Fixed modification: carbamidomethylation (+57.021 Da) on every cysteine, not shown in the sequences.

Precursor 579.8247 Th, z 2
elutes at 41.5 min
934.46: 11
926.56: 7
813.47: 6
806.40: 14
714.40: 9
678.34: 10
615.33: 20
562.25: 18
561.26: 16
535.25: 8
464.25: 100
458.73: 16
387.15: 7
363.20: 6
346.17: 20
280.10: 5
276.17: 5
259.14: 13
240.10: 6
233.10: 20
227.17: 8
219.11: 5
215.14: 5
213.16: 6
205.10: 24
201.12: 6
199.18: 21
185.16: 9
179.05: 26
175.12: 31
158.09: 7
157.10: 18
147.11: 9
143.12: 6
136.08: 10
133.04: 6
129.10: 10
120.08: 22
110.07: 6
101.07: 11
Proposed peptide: TMLVVPELEK (99%)
Theoretical neutral mass: 1157.6366 Da
Precursor mass error: -1.5 ppm
Measured neutral mass: 1157.635 Da
Residues whose order the peaks leave open: T1-M2, P6-E9
Assignments: y(1)-H2O at 129.10, y(1) at 147.11, a(2) at 205.10, b(2) at 233.10, y(5) at 615.33, y(6) at 714.40, y(7) at 813.47, y(8) at 926.56

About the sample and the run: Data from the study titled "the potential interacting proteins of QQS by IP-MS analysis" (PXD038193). Taxonomy: Arabidopsis thaliana. Experimental condition: material: anthers; time: flower stage 12-15; genotype: wild type; extract: anti-FLAG immunoprecipitation. The enzyme used for digestion was trypsin. Peptides were fragmented with HCD and the spectra were recorded on LTQ.